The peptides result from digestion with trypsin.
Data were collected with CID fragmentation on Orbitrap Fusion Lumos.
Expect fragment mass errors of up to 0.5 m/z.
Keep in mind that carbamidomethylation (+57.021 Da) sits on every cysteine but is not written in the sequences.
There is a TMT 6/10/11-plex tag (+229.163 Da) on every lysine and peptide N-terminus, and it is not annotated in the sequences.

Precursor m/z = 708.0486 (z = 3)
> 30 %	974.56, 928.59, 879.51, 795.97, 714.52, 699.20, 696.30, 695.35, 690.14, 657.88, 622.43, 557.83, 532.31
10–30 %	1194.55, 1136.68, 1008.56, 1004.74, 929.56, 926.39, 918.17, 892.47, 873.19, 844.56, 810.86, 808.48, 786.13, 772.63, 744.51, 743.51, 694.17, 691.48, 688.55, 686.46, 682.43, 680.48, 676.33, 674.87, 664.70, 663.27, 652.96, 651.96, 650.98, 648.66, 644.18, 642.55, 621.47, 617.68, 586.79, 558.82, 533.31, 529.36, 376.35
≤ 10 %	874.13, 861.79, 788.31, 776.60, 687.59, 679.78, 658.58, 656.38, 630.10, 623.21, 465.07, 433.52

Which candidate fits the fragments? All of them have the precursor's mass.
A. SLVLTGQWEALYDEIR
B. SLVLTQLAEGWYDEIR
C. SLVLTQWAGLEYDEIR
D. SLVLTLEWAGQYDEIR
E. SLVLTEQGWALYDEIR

A, which is SLVLTGQWEALYDEIR.

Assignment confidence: 99%
Ion assignments: 532.31 is y4, 695.35 is y5, 808.48 is y6, 879.51 is y7, 1008.56 is y8, 1194.55 is y9, 690.14 is y11(2+), 529.36 is b3, 642.55 is b4, 743.51 is b5, 928.59 is b7, 557.83 is b8(2+), 622.43 is b9(2+), 657.88 is b10(2+), 714.52 is b11(2+), 795.97 is b12(2+), 918.17 is b14(2+), 974.56 is b15(2+), 533.31 is y4 13C, 696.30 is y5 13C, 929.56 is b7 13C